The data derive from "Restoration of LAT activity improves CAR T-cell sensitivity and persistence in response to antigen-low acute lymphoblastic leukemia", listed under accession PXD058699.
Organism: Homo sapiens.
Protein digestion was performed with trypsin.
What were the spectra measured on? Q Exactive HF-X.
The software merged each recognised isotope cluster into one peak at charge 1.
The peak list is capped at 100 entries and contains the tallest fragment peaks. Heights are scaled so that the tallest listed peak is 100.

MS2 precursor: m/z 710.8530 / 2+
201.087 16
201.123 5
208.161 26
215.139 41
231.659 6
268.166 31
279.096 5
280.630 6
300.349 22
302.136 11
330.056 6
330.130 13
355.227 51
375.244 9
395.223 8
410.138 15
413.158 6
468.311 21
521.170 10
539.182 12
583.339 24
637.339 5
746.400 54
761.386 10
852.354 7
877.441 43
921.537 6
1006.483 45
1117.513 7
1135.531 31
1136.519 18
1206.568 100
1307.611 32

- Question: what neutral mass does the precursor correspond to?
  Subtract 1.00728 from the m/z and multiply the result by 2: 1419.691 Da.

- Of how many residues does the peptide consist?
  The peptide has 12 residues.

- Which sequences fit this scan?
  ITAEEMYDIFGK[+4.0251] [99%]

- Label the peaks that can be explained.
  y10	1206.568
y6	746.400
y3	355.227
y8	1006.483
y7	877.441
b2	215.139
y11	1307.611
y9	1135.531
b3-H2O	268.166
y2	208.161
y5	583.339
y4	468.311
y9 13C	1136.519
internal AE	201.087
internal MYD	410.138
internal AEE	330.130
internal EMYD	539.182
internal TAE	302.136
y9-H2O	1117.513
internal YD	279.096

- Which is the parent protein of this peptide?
  Splicing factor 3B subunit 6 (SF3B6, Q9Y3B4), residues 30 to 41.

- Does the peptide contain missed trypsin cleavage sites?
  None present.

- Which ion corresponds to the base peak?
  At m/z 1206.568: y10, corresponding to the last 10 residues (AEEMYDIFGK), charge 1+.

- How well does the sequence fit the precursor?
  Error +1.5 ppm vs. calculated m/z 710.8520.